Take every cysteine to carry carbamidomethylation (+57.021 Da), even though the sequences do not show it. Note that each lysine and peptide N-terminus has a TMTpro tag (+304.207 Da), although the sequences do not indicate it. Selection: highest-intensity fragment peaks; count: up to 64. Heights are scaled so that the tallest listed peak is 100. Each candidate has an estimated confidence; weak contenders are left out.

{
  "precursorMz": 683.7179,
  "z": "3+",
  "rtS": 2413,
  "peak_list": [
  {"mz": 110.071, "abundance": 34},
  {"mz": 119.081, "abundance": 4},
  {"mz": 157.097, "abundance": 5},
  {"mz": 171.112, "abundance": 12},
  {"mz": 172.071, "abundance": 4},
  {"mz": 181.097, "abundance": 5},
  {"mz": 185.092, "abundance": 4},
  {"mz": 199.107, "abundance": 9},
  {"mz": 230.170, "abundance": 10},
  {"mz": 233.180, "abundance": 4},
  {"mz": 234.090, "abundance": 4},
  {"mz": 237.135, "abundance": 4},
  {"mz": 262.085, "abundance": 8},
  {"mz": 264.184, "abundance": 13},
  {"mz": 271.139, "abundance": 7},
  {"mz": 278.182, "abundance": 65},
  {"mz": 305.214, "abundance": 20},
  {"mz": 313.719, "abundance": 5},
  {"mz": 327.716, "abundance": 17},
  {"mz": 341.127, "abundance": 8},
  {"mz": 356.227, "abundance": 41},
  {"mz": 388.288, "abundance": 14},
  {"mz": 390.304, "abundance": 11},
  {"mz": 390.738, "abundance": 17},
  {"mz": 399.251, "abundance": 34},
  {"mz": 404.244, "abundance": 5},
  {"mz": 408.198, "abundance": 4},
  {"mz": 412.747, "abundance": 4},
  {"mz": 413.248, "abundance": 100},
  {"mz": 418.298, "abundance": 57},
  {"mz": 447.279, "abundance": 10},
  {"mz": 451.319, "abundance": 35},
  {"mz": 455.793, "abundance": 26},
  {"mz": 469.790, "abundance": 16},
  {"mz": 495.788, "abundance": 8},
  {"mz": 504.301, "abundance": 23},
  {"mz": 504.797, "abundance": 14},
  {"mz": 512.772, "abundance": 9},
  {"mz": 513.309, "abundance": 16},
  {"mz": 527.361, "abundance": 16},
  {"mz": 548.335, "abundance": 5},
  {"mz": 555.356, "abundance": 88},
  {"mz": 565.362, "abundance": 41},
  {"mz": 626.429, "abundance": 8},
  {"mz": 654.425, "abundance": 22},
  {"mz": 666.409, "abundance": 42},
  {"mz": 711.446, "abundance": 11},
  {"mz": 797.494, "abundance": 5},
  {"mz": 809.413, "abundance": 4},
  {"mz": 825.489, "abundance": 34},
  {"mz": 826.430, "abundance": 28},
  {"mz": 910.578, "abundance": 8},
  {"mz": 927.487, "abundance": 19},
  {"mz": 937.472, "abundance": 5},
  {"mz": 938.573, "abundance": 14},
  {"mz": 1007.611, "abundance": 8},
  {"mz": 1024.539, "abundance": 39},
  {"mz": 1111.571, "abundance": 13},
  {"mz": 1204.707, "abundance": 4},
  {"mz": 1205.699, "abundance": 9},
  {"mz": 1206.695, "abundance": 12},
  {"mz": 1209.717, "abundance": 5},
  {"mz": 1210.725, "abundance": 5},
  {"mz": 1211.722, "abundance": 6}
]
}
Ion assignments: 451.32 [y1 +K], 565.36 [y2 +N], 666.41 [y3 +T], 927.49 [y5 +TC], 1024.54 [y6 +P], 512.77 [y6^2], 1111.57 [y7 +S], 418.30 [b1 +L], 555.36 [b2 +H], 278.18 [b2^2], 654.43 [b3 +V], 327.72 [b3^2], 711.45 [b4 +G], 356.23 [b4^2], 825.49 [b5 +N], 413.25 [b5^2], 938.57 [b6 +I], 469.79 [b6^2], 513.31 [b7^2 +S], 548.34 [y2-17], 809.41 [y4-17], 404.24 [b5-18^2], 504.30 [b7-18^2], 504.80 [b7-17^2], 1205.70 [b9-18], 390.30 [a1], 527.36 [a2], 626.43 [a3], 797.49 [a5], 910.58 [a6], 157.10 [int. VG], 171.11 [int. PT-28], 172.07 [int. GN], 181.10 [int. PT-18], 185.09 [int. SP], 199.11 [int. PT], 234.09 [int. TC-28], 237.14 [int. HV], 262.09 [int. TC], 271.14 [int. VGN], 408.20 [int. HVGN], 110.07 [imm(H)], 305.21 [tag ion], 1206.70 [b9-18+i]
Leading candidate: LHVGNISPTCTNK 99%
Modified residues: only the fixed ones; Molecular formula: C76[13C]14H151N21[15N]4O26S; Calculated monoisotopic mass: 2048.1334 Da; Precursor mass error: -0.7 ppm; Bond coverage: 11 of 12; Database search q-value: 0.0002; Species: Homo sapiens; Precursor neutral mass: 2048.132 Da

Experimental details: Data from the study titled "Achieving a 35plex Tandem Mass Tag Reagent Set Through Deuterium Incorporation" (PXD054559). Organism: Homo sapiens. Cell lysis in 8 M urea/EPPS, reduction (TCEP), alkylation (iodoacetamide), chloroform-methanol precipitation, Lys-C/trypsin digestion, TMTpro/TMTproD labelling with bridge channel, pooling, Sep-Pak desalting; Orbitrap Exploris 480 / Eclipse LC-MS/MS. The sample: material: cells. Cleavage enzyme: trypsin. Frag. method: HCD.